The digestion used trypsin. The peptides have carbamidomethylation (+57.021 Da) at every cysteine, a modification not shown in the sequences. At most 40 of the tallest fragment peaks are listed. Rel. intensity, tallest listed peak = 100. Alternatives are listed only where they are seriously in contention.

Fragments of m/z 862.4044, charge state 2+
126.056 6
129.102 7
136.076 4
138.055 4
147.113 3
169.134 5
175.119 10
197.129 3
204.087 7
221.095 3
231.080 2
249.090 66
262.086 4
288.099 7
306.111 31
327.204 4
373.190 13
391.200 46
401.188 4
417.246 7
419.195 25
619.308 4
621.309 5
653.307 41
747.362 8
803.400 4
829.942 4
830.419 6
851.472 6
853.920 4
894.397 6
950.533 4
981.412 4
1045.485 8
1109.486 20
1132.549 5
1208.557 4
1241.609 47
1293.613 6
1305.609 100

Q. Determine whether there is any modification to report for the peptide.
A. Yes, it is modified: oxidation on M1 and oxidation on M9.

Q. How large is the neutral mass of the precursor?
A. It is 1722.794 Da, since (m/z − 1.00728) × 2 gives that value.

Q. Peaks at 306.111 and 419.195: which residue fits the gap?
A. Gap 113.084: leucine or isoleucine (L/I), residue mass 113.084.

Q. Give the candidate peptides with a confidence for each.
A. M(ox)TGIPVSQM(ox)GASDIER, probability 0.99

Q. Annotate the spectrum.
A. y1 = 175.119; y3 = 417.246; y5 = 619.308; y7 = 747.362; y8 = 894.397; y10 = 1109.486; y11 = 1208.557; y12 = 1305.609; y12++ = 653.307; b2 = 249.090; b3 = 306.111; b4 = 419.195; y10-CH4SO = 1045.485; y12-CH4SO = 1241.609; y12-CH4SO++ = 621.309; b2-H2O = 231.080; b3-H2O = 288.099; b4-H2O = 401.188; a2 = 221.095; a4 = 391.200; int(PV-CO) = 169.134; int(PV) = 197.129

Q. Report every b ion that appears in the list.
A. b2, b3 and b4.

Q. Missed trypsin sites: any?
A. None.

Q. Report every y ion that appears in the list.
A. y1, y3, y5, y7, y8, y10, y11 and y12.